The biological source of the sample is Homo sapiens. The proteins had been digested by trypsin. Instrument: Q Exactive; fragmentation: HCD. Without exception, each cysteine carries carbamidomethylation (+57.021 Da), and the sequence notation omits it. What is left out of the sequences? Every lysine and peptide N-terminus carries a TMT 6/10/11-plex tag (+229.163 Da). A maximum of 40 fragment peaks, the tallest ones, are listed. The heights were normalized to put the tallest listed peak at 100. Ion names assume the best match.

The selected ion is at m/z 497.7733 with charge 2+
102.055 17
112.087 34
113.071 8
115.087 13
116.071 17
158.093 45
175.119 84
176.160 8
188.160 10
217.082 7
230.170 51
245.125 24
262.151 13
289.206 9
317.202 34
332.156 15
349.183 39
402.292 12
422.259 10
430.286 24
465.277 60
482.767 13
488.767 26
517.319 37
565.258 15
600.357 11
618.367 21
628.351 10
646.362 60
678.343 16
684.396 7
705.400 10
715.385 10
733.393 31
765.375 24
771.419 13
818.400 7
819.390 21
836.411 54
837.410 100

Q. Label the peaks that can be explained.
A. y1 175.12 | b4 646.36 | tag ion 230.17 | y1-NH3 158.09 | y3 349.18 | b3 517.32 | b1 317.20 | imm R-NH3 112.09 | b5 733.39 | prec-H2O²⁺ 488.77 | b2 430.29 | y2-NH3 245.13 | a4 618.37 | imm E 102.06 | y6 678.34 | y3-NH3 332.16 | y5 565.26 | y2 262.15 | a2 402.29 | a5 705.40 | b5-H2O 715.39 | b4-H2O 628.35 | a1 289.21 | int SE 217.08

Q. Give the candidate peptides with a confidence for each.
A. SISESSR 0.99

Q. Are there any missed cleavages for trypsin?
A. The peptide contains none.

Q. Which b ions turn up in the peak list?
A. b1, b2, b3, b4 and b5.

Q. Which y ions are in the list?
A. y1, y2, y3, y5 and y6.